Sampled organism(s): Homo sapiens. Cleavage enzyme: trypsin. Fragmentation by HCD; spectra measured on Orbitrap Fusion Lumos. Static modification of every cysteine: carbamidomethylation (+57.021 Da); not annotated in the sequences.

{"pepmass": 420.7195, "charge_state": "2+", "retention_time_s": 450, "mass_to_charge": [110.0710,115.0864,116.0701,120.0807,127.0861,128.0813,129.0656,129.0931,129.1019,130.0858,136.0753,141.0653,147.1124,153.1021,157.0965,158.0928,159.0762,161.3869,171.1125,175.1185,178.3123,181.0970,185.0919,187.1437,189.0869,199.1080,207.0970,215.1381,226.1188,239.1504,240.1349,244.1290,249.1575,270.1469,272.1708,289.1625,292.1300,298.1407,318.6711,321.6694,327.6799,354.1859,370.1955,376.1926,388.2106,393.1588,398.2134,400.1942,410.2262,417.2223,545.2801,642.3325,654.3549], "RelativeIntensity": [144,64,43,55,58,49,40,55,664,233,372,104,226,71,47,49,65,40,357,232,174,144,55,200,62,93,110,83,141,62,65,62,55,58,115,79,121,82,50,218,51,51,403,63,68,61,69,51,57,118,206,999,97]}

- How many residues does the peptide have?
  8 residues.

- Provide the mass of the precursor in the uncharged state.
  Evaluating 2 × (m/z − 1.00728) gives 839.424 Da.

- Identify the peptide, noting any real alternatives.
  {"TPPQQGGR": "99%"}

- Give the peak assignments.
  {"175.1185": "y1", "289.1625": "y3", "417.2223": "y4", "545.2801": "y5", "642.3325": "y6", "321.6694": "y6²⁺", "370.1955": "y7²⁺", "199.1080": "b2", "158.0928": "y1-NH3", "400.1942": "y4-NH3", "181.0970": "b2-H2O", "171.1125": "a2", "226.1188": "internal PQ"}